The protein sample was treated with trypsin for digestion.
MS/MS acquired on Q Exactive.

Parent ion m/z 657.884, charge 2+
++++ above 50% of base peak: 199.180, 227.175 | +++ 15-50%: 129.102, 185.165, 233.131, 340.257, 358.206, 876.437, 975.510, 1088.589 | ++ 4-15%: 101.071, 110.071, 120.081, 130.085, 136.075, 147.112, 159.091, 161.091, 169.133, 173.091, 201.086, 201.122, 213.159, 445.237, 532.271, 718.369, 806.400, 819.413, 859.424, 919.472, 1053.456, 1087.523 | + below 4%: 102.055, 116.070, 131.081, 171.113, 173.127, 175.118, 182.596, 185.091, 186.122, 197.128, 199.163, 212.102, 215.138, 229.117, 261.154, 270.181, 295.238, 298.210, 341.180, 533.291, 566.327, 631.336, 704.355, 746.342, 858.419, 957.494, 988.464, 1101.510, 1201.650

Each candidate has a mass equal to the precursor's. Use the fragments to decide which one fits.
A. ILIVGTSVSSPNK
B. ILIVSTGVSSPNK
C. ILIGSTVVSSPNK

Selected: A, ILIVGTSVSSPNK. Ion types: b and y; matched: 13 for A, 11 for B and 10 for C.

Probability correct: 99%
Ions assigned: 129.102 y(1)-18, 130.085 y(1)-17, 147.112 y(1), 185.091 int(SP), 185.165 int(IV-28), 199.180 a(2), 212.102 int(PN), 213.159 int(IV), 227.175 b(2), 261.154 y(2), 270.181 int(IVG), 340.257 b(3), 341.180 y(3)-17, 358.206 y(3), 445.237 y(4), 532.271 y(5), 631.336 y(6), 718.369 y(7), 819.413 y(8), 858.419 y(9)-18, 876.437 y(9), 957.494 y(10)-18, 975.510 y(10), 1088.589 y(11)